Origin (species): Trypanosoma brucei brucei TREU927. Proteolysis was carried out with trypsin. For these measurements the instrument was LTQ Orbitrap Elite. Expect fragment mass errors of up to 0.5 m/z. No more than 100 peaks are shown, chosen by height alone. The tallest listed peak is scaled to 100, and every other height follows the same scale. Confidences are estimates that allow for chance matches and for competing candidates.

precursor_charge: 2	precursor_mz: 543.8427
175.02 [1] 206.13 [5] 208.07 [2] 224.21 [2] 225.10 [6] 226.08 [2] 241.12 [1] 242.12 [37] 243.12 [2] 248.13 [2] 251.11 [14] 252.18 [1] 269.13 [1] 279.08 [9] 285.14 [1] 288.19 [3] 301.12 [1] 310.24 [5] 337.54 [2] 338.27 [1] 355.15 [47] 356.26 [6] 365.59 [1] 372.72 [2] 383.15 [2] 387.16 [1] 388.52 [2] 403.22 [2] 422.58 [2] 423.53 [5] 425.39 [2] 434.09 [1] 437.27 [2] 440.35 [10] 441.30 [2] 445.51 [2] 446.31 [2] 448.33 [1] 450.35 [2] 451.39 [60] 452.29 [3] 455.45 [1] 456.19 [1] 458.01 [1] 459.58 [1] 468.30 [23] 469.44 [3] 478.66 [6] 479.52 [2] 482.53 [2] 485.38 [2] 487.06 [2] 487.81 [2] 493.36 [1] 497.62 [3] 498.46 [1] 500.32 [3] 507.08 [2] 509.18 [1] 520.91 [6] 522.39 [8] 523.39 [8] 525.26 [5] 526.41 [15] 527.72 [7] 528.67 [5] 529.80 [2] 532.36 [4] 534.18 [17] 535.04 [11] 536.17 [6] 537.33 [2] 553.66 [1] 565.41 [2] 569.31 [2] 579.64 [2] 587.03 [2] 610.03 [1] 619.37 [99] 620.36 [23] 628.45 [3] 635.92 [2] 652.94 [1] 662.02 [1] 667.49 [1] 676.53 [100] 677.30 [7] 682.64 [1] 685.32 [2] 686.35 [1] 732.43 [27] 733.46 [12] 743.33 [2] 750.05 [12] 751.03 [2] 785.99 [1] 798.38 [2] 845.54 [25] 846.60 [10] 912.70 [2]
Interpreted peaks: 619.37 [y5]; 355.15 [b3]; 242.12 [b2]; 732.43 [y6]; 845.54 [y7]; 620.36 [y5 13C]; 468.30 [b4]; 733.46 [y6 13C]; 440.35 [a4]; 846.60 [y7 13C]; 522.39 [y4]; 225.10 [b2-NH3]; 356.26 [b3 13C]; 310.24 [y5++]; 469.44 [b4 13C]; 288.19 [y2]; 450.35 [b4-H2O]; 565.41 [b5]
Sequence: LQILPPHIR
Confidence: 99%
Formula: C51H87N15O11; Monoisotopic mass: 1085.6709 Da; Mass error: -0.1 ppm; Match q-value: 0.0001; From protein: Large ribosomal subunit protein uL4m (Tb11.02.3810, Q385G8); Species: Trypanosoma brucei; Stretches of unproven order: L1-Q2, P6-H7, I8-R9